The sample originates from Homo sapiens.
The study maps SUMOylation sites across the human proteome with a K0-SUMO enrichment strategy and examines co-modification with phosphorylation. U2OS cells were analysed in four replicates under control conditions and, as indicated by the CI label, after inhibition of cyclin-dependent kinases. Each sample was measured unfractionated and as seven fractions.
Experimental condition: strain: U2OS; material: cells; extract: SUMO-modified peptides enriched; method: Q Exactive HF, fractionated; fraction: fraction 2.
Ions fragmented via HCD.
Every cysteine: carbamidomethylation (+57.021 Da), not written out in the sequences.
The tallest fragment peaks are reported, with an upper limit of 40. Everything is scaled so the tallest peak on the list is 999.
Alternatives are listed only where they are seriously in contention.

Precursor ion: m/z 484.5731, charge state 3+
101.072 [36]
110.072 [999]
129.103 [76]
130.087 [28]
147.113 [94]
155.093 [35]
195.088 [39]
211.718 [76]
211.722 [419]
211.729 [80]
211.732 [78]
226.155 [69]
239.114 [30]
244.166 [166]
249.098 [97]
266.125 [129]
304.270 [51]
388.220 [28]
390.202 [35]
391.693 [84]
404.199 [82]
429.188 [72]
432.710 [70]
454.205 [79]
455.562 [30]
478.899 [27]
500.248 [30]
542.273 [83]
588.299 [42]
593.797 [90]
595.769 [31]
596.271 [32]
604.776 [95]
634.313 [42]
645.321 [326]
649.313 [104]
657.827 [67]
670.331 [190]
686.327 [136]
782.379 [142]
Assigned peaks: 101.072 [immonium Q], 110.072 [immonium H], 129.103 [y1-H2O], 130.087 [y1-NH3], 147.113 [y1], 195.088 [int(HG)], 226.155 [y2-H2O], 244.166 [y2], 249.098 [b2-NH3], 266.125 [b2], 388.220 [y4], 391.693 [y8^2], 404.199 [b6^2], 429.188 [b3], 432.710 [b7^2], 478.899 [precursor-NH3^3], 542.273 [b4], 588.299 [y6], 593.797 [y11^2], 595.769 [b11-H2O^2], 596.271 [b11-H2O^2+i], 604.776 [b11^2], 645.321 [y7], 649.313 [y12-NH3^2], 657.827 [y12^2], 670.331 [b5], 782.379 [y8]
Plausible peptides:
#1 HQYLQHGAEGSPK (prob. 0.99)
Molecular formula: C63H94N20O20; Calculated mass: 1450.6953 Da; Share of listed intensity explained: 75%; Order not shown by the fragments: A8-E9, G10-S11